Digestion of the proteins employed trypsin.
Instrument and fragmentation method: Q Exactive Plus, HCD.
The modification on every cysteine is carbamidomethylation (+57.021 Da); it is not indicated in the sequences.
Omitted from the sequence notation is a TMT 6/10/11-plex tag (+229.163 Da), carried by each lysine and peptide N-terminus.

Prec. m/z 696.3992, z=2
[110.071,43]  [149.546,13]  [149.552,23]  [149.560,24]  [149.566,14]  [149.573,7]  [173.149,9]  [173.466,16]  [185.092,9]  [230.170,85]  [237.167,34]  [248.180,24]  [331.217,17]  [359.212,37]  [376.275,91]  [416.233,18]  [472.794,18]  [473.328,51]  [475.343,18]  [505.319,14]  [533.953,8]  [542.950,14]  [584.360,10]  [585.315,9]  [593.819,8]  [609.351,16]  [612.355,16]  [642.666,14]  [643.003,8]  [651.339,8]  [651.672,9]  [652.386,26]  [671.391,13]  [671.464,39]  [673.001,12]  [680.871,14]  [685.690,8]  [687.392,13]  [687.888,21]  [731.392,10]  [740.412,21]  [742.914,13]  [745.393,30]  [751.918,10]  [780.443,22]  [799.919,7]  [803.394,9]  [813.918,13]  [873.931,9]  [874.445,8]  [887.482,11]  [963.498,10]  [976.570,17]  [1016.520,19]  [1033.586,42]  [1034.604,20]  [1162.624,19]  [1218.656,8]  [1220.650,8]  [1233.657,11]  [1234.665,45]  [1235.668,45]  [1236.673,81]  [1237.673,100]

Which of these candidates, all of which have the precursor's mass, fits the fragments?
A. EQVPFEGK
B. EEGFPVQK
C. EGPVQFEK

C, namely EGPVQFEK. How many b and y ions does each candidate match? 4 for A, 4 for B and 12 for C.

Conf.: 0.99
What each peak is:
376.275	y1
230.170	whole tag
1033.586	y7
359.212	b1
652.386	y3
780.443	y4
740.412	b5
687.888	p-NH3++
1016.520	b7
416.233	b2
331.217	a1
976.570	y6
612.355	b4
505.319	y2
687.392	p-H2O++
887.482	b6
584.360	a4